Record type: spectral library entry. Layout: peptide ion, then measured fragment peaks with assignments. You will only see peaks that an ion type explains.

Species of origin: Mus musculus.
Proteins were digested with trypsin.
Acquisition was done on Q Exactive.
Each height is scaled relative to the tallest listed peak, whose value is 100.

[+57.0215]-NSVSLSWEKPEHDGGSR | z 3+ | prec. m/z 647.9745
159.092(5) [imm. W]|172.072(3) [b1]|175.119(3) [y1]|231.109(5) [a2]|241.094(23) [b2-H2O]
246.124(6) [internal-SW-CO]|259.104(10) [b2]|274.119(13) [internal-SW]|340.163(5) [b3-H2O]|376.194(34) [y4]
403.161(4) [internal-SWE]|427.692(6) [y8²⁺]|491.219(5) [y5]|491.740(10) [y9²⁺]|628.285(15) [y6]
692.816(32) [y12²⁺]|749.361(11) [y13²⁺]|783.871(4) [b13²⁺]|784.368(12) [y14-NH3²⁺]|792.878(36) [y14²⁺]
842.408(6) [y15²⁺]|854.376(100) [y8]|885.922(4) [y16²⁺]|982.471(27) [y9]|1111.515(13) [y10]
How sure: fairly confident, 90%

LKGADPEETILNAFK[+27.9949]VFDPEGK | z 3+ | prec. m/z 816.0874
204.134(14) [y2]|227.104(7) [internal-PE]|356.146(10) [internal-PEE]|430.230(100) [y4]|485.273(10) [b5]
545.258(13) [y5]|692.326(39) [y6]|791.394(23) [y7]|941.457(11) [b9]|947.483(23) [y8]
1054.540(14) [b10]|1094.560(11) [y9]|1279.641(10) [y11]
How sure: fairly confident, 90%